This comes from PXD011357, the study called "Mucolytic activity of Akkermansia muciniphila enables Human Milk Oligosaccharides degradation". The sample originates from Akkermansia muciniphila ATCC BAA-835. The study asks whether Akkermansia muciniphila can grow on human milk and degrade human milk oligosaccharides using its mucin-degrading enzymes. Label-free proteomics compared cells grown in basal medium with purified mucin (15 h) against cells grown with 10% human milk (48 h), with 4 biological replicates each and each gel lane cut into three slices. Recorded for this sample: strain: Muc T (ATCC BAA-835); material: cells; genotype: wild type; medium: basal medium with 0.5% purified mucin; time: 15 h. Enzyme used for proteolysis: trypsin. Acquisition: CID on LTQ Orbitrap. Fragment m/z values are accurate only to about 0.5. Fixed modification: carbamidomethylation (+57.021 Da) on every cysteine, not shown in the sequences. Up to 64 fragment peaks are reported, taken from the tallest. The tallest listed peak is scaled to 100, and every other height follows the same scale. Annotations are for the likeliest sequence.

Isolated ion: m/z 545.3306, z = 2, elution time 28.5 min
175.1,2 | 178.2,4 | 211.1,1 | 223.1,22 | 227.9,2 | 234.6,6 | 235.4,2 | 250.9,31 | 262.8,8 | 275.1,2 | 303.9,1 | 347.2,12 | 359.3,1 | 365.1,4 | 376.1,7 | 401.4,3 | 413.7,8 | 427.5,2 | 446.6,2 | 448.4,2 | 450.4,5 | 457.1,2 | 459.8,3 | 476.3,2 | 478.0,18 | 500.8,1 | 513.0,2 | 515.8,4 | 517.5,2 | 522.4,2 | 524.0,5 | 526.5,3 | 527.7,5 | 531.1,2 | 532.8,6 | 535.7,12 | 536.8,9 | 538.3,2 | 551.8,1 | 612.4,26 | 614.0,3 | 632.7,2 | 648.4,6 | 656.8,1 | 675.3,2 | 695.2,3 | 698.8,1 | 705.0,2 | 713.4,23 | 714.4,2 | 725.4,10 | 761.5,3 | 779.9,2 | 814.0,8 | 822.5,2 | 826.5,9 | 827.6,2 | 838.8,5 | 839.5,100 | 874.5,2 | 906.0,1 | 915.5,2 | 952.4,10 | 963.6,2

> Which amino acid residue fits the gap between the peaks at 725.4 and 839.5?
Here the gap is 114.1, a match for asparagine (N) with its residue mass of 114.0.

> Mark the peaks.
m/z 223.1: a_2
m/z 250.9: b_2
m/z 347.2: b_3-H2O
m/z 365.1: b_3
m/z 450.4: a_4
m/z 478.0: b_4
m/z 612.4: y_6
m/z 713.4: b_7-H2O
m/z 725.4: y_7
m/z 839.5: y_8
m/z 952.4: y_9

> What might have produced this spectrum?
HINLPGVALR
Posterior probability: 0.99

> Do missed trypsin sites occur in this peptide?
No site was missed.